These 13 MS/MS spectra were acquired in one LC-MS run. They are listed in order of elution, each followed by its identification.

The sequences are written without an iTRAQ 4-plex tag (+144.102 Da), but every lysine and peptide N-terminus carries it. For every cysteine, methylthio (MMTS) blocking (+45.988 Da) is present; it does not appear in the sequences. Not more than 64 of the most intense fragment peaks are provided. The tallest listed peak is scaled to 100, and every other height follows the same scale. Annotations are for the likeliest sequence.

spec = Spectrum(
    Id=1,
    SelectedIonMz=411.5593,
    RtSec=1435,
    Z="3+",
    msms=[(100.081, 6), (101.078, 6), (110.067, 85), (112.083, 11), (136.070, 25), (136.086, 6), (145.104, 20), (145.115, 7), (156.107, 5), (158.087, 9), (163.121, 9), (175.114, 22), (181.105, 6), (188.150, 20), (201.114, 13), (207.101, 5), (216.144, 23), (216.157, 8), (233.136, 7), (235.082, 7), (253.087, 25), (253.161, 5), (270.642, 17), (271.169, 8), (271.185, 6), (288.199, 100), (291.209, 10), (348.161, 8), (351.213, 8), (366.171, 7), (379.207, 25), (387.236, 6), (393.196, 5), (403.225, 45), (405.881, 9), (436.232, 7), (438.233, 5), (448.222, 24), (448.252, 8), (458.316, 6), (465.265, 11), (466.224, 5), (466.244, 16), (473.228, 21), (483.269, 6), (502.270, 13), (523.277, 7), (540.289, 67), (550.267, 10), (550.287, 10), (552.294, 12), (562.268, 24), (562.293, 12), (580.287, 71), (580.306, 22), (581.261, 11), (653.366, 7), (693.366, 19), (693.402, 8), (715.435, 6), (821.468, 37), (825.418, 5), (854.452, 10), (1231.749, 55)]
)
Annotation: {"a1": 188.15, "b1": 216.14, "y4^2+": 270.64, "y2": 288.20, "a2": 351.21, "b2": 379.21, "y3": 403.23, "prec-NH3^3+": 405.88, "b3-H2O": 448.22, "b3": 466.24, "b7^2+": 473.23, "y4": 540.29, "b4-H2O": 562.27, "b4": 580.29, "y5": 653.37, "b5": 693.37, "y7": 854.45}
Putative peptide: AYSNIHDLR [99%]
Monoisotopic mass: 1231.6431 Da; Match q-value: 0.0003

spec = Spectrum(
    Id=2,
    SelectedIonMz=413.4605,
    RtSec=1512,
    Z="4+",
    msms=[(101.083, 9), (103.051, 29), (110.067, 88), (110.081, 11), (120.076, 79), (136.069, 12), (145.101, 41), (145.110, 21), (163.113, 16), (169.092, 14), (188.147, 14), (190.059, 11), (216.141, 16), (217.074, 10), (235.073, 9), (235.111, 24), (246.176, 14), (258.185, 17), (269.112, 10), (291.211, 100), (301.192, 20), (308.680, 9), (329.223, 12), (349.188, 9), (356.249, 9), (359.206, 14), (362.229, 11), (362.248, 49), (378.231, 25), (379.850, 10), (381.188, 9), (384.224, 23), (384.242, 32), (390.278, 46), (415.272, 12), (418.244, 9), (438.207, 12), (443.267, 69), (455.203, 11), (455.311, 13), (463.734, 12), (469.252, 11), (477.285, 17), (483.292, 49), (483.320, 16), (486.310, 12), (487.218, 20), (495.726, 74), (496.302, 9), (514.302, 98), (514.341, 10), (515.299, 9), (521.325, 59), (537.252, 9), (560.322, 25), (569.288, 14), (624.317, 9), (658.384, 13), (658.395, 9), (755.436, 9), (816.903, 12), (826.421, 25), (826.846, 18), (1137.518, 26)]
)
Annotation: {"tag ion": 145.11, "y1": 291.21, "b2": 329.22, "y5-CH4SO^2+": 349.19, "y2": 362.25, "y5^2+": 381.19, "a3": 415.27, "y6^2+": 438.21, "b3": 443.27, "y3": 477.29, "a4": 486.31, "y7-NH3^2+": 487.22, "y7^2+": 495.73, "b4-H2O": 496.30, "b4": 514.30, "y4": 624.32, "y8": 1137.52}
Putative peptide: IANAFDNHM(+15.99)DAK [99%]
Monoisotopic mass: 1649.8075 Da; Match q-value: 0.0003

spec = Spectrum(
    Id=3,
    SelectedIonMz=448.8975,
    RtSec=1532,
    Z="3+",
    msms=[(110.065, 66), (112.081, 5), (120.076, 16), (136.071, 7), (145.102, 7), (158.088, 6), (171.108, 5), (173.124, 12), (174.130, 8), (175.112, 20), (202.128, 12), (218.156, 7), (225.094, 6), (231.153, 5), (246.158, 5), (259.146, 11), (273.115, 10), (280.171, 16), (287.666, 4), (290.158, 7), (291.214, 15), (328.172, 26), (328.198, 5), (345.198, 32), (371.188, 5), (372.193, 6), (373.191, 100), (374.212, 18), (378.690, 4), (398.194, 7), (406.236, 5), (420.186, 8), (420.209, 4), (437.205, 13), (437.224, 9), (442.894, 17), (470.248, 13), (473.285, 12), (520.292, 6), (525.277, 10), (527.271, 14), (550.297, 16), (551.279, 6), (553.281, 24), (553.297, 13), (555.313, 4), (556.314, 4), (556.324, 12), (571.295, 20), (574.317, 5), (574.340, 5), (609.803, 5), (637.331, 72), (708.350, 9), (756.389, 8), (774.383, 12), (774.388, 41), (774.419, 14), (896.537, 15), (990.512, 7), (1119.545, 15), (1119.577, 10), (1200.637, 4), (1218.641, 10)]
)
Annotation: {"b1": 202.13, "a2": 231.15, "y2-NH3": 273.12, "a3": 345.20, "b3": 373.19, "y6-H2O^2+": 378.69, "b7^2+": 398.19, "y3-NH3": 420.19, "prec-H2O^3+": 442.89, "b4": 470.25, "y4": 550.30, "b5-H2O": 553.28, "b5": 571.30, "y5": 637.33, "b6": 708.35, "y6-H2O": 756.39, "y6": 774.39}
Putative peptide: GGNPTHSIFDR [99%]
Monoisotopic mass: 1343.6704 Da; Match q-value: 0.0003

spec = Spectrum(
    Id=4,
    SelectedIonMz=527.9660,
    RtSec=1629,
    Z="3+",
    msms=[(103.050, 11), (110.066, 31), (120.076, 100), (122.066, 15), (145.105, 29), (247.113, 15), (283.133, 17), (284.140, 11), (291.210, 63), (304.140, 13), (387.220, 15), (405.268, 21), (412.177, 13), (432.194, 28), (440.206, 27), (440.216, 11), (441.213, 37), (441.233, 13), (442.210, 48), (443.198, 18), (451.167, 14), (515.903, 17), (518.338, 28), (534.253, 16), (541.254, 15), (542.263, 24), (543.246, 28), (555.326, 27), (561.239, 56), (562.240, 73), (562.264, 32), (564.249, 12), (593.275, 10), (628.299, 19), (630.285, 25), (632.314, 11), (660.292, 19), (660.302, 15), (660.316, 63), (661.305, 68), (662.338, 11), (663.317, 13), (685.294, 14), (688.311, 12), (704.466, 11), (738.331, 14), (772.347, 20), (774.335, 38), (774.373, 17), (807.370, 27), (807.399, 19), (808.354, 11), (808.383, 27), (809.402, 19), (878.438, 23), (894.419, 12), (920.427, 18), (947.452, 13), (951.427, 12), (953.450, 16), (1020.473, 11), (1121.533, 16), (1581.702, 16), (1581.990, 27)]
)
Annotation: {"y1": 291.21, "y3": 518.34, "b4": 555.33, "b6": 807.40, "b7": 878.44, "b8-H2O": 947.45}
Putative peptide: LEPAHDASVLNK [90%]
Monoisotopic mass: 1580.8766 Da; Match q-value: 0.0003

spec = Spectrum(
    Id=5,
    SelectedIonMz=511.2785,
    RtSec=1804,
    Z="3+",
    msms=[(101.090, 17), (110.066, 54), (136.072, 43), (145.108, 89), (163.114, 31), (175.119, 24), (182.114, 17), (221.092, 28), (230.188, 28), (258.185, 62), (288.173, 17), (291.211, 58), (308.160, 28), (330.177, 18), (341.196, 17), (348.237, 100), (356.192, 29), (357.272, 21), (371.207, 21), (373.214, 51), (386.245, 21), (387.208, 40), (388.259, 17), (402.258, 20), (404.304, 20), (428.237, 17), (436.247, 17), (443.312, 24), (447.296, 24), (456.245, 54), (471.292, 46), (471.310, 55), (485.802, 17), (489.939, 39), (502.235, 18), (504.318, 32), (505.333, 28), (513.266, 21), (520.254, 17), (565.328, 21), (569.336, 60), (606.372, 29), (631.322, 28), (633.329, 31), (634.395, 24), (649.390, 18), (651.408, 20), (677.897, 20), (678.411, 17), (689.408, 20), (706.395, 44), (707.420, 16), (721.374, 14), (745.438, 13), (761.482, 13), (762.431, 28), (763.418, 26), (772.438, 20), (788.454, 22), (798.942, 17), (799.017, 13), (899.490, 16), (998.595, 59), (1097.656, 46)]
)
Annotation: {"tag ion": 145.11, "y1": 175.12, "y3-NH3": 356.19, "y3": 373.21, "a3": 443.31, "b3": 471.31, "y4-H2O": 502.24, "y4": 520.25, "y5-CH4SO": 569.34, "y5": 633.33, "y6-CH4SO": 706.40, "b5": 762.43, "b6": 899.49}
Putative peptide: LVNYQHLM(+15.99)PTR [95%]
Monoisotopic mass: 1530.8099 Da; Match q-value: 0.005

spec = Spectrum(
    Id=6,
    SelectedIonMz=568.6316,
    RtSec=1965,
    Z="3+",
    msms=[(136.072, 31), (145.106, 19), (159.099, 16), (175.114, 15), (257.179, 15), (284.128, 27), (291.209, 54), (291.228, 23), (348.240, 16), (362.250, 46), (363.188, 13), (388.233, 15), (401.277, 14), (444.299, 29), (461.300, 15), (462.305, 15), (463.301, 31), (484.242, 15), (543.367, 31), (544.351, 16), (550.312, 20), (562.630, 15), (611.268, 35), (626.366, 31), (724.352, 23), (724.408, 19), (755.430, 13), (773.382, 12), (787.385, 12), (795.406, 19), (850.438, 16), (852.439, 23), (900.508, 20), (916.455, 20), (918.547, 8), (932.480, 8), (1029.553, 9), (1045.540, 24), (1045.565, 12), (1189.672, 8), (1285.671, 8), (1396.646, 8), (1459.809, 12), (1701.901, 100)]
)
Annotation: {"y2": 362.25, "y3": 463.30, "prec-H2O^3+": 562.63, "b4": 611.27, "y4": 626.37, "b5": 724.35, "b6": 795.41, "b7": 852.44}
Putative peptide: TYSDLAGPEYTAK [99%]
Monoisotopic mass: 1702.8658 Da; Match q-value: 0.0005

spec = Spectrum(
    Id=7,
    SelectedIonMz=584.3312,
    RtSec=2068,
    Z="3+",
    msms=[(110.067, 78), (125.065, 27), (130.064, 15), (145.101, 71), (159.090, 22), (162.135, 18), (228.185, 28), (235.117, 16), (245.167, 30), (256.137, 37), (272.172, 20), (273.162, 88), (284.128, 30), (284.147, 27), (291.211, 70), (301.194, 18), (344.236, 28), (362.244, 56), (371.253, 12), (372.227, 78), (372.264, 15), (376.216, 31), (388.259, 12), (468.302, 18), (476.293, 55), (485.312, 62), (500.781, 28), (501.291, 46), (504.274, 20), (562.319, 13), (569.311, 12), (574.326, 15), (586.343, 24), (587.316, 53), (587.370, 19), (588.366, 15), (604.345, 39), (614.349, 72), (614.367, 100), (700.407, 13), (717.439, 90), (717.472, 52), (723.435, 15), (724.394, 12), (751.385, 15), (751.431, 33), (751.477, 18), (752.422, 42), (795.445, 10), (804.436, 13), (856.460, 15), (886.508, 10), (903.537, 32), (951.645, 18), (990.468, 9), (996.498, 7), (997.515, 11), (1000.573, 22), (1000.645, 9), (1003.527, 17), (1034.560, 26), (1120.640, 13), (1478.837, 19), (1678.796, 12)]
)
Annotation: {"imm(W)": 159.09, "y1": 291.21, "a2": 344.24, "b5^2+": 376.22, "b3-NH3": 468.30, "y3": 476.29, "b3": 485.31, "y7^2+": 500.78, "y8^2+": 569.31, "b8^2+": 574.33, "y4-H2O": 586.34, "y4-NH3": 587.32, "y4": 604.35, "b4": 614.37, "y5-NH3": 700.41, "y5": 717.44, "b5": 751.43, "y6-NH3": 886.51, "y7": 1000.57, "b7": 1034.56, "y11": 1478.84}
Putative peptide: QVLEHPWIQNAK [99%]
Monoisotopic mass: 1749.9770 Da; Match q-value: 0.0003

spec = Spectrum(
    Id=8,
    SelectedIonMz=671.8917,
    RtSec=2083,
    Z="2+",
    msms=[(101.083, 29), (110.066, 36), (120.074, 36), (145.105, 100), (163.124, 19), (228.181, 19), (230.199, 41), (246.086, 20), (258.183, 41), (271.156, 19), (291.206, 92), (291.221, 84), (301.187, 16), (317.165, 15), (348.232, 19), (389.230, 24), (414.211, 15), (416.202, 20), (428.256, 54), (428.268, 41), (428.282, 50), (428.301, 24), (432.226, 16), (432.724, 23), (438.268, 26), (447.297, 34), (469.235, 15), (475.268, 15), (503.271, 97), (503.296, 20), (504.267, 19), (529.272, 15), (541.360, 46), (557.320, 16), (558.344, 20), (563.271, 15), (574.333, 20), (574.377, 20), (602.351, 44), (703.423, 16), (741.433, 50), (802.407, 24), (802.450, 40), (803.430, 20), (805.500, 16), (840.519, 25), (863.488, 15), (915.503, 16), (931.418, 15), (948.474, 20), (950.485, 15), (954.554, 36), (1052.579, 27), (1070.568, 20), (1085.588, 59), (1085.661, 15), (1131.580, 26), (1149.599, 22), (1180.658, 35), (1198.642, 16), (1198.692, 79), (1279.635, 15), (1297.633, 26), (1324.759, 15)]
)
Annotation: {"a1": 230.20, "b2": 389.23, "y2": 428.27, "b3": 503.27, "y3": 541.36, "b4": 602.35, "y5": 741.43, "y6": 840.52, "b7": 915.50, "y7": 954.55, "b8": 1052.58, "y8": 1085.59}
Putative peptide: LMNVAEIHK [99%]
Monoisotopic mass: 1341.7682 Da; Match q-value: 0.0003

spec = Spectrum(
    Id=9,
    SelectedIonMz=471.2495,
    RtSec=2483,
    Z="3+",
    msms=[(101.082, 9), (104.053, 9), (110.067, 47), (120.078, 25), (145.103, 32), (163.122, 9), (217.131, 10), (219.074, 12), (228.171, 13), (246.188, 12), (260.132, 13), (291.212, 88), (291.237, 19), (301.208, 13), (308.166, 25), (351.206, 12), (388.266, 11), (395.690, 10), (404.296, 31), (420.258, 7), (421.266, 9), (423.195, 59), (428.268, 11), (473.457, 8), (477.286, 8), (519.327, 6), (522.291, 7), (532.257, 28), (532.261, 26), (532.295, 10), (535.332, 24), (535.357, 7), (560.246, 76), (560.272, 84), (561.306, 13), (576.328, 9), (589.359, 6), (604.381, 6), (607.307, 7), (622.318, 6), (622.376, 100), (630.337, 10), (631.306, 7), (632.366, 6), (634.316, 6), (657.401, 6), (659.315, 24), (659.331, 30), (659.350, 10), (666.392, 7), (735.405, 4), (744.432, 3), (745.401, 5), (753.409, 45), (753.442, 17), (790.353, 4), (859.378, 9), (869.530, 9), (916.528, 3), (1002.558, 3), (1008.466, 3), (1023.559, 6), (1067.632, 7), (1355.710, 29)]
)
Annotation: {"imm(M)": 104.05, "y1": 291.21, "b1": 308.17, "b5^2+": 395.69, "y2": 404.30, "b2": 423.20, "a3": 532.26, "y3": 535.33, "b3": 560.25, "y4": 622.38, "b4": 659.33, "y5-H2O": 735.41, "y5": 753.41, "b5": 790.35, "b6-H2O": 859.38}
Putative peptide: YDHVMSMIK [99%]
Monoisotopic mass: 1410.7243 Da; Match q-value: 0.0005

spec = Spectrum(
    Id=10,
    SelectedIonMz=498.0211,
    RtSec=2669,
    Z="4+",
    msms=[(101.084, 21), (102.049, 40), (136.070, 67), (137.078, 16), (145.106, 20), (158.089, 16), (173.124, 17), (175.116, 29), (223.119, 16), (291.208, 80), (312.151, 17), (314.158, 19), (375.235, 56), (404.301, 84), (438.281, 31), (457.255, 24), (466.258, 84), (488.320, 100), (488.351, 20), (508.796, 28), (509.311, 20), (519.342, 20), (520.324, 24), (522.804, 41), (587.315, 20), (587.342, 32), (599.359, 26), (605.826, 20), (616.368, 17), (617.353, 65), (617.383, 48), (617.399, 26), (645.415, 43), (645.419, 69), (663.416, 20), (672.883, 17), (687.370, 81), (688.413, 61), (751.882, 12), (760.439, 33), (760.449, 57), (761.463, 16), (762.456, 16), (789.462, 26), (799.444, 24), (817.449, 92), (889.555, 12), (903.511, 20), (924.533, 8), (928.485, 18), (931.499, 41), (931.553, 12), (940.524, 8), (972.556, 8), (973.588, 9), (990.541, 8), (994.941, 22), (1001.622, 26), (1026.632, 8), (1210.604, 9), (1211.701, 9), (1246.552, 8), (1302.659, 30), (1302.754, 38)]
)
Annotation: {"y1": 175.12, "y3": 375.24, "b6-NH3^2+": 457.26, "y4": 488.32, "y10^2+": 587.32, "y5-H2O": 599.36, "y5": 617.35, "b3": 645.42, "b5-NH3": 799.44, "y7": 817.45, "y8-H2O": 928.49}
Putative peptide: KLDNGNIEEAELSLR [99%]
Monoisotopic mass: 1988.0782 Da; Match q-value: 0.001

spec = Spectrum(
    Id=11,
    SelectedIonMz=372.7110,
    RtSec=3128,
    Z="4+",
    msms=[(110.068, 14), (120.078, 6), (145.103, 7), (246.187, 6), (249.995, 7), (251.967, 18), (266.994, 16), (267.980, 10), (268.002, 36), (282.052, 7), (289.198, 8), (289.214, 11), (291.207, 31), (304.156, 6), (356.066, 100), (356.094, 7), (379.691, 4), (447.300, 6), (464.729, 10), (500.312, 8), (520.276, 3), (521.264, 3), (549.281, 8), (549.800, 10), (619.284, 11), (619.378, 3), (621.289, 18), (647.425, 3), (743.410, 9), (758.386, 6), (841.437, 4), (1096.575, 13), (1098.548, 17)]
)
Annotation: {"imm(H)": 110.07, "y1": 291.21, "y3": 447.30, "b7^2+": 464.73, "b8^2+": 521.26, "b4": 621.29, "b9": 1098.55}
Putative peptide: VICDHLGLGVK [90%]
Monoisotopic mass: 1486.8244 Da; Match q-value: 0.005

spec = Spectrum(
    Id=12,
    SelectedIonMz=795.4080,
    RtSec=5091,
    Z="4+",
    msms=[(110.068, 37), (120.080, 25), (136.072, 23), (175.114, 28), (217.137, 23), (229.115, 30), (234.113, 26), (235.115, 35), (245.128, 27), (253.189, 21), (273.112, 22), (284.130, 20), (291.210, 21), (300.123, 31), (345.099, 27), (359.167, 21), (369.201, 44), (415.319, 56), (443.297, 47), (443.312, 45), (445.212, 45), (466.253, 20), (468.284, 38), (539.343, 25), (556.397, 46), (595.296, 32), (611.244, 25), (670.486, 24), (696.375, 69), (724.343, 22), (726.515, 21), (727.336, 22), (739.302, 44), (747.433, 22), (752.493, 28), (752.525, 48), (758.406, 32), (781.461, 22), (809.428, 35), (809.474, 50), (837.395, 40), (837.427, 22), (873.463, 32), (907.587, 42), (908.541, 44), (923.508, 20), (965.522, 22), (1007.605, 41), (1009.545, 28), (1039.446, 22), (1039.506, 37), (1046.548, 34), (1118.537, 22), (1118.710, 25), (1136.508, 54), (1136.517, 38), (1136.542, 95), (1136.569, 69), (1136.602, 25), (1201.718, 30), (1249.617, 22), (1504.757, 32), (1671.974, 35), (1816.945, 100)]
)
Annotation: {"imm(H)": 110.07, "PSD internal": 300.12, "b2": 369.20, "y3": 466.25, "y4": 595.30, "PHGGCL internal": 611.24, "b5": 696.38, "y5": 724.34, "b14^2+": 809.43, "b6": 809.47, "y6": 837.40, "b15^2+": 873.46, "b7": 908.54, "b17^2+": 965.52, "b8": 1007.61, "y9-H2O": 1118.54, "y9": 1136.52, "y10": 1249.62, "b13": 1504.76, "b16": 1816.95}
Putative peptide: HSVVELVVPHGGCLQAILPSDLEEYQR [90%]
Monoisotopic mass: 3177.6073 Da; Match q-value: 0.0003

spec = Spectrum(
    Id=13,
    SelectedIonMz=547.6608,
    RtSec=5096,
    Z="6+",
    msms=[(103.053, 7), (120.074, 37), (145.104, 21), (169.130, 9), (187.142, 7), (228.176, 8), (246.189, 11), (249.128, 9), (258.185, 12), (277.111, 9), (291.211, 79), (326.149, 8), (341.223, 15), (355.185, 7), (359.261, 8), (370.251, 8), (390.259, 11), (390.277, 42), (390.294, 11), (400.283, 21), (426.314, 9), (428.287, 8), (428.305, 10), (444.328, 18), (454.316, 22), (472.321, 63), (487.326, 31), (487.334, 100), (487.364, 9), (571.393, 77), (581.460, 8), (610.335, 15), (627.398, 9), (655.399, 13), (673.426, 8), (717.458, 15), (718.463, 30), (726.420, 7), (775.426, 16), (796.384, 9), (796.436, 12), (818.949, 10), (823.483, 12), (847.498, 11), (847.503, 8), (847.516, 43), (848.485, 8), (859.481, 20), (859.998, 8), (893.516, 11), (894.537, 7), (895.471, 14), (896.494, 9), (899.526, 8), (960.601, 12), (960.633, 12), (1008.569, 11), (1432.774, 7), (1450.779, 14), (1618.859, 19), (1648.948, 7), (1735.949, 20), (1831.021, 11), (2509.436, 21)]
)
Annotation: {"y1": 291.21, "b2-H2O": 341.22, "y2": 390.28, "a3": 444.33, "b3-H2O": 454.32, "b3": 472.32, "y3": 487.33, "b4": 571.39, "y5": 673.43, "b5": 718.46, "PIAGDK internal": 726.42, "b6": 847.50, "b7": 960.60, "y26^3+": 1008.57, "b21": 2509.44}
Putative peptide: LTLVFEIVADRPIAGDKPVGEVSVPVK [90%]
Monoisotopic mass: 3279.9172 Da; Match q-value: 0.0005

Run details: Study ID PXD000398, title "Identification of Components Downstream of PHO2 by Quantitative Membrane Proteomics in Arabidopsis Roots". Organism: Arabidopsis thaliana. Sample details: material: root; fraction: SCX fraction 48. The digest was prepared with trypsin. Run on TripleTOF 5600.